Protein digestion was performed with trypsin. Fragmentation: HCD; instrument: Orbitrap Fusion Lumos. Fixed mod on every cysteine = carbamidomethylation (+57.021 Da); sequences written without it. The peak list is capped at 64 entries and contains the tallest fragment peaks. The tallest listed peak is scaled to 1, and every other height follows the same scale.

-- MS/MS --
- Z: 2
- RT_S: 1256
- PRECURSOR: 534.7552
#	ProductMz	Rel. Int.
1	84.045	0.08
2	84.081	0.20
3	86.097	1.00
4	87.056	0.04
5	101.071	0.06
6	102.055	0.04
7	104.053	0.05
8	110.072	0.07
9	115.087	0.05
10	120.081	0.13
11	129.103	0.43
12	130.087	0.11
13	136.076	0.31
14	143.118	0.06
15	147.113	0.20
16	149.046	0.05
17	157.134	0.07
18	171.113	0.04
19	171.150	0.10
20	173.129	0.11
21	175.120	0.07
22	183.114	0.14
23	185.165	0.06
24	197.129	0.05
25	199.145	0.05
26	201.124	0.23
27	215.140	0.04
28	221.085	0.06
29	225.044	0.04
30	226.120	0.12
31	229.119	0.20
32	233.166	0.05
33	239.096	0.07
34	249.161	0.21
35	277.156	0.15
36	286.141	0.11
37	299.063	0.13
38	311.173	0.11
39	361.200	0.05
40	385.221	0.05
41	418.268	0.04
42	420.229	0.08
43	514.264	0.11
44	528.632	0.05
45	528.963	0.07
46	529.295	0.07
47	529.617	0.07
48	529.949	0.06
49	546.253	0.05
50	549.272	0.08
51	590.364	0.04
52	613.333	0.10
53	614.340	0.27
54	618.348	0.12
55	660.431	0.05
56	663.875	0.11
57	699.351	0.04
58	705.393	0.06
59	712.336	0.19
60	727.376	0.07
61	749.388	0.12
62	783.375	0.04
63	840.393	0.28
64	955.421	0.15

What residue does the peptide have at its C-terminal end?
Lysine, symbol K.

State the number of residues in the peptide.
Peptide length = 9 residues.

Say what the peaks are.
147.11 → y1 +K
420.23 → y3 +CL
549.27 → y4 +E
712.34 → y5 +Y
783.38 → y6 +A
840.39 → y7 +G
955.42 → y8 +D
229.12 → b2 +LD
286.14 → b3 +G
129.10 → y1-H2O
130.09 → y1-NH3
201.12 → a2
84.05 → imm(E-H2O)
84.08 → imm(K-NH3)
86.10 → imm(L/I)
102.06 → imm(E)
136.08 → imm(Y)

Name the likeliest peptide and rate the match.
LDGAYECLK, near certain

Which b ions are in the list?
b2 and b3.

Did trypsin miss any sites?
There are none.

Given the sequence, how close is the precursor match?
The m/z calculates to 534.7551, so the error is +0.1 ppm.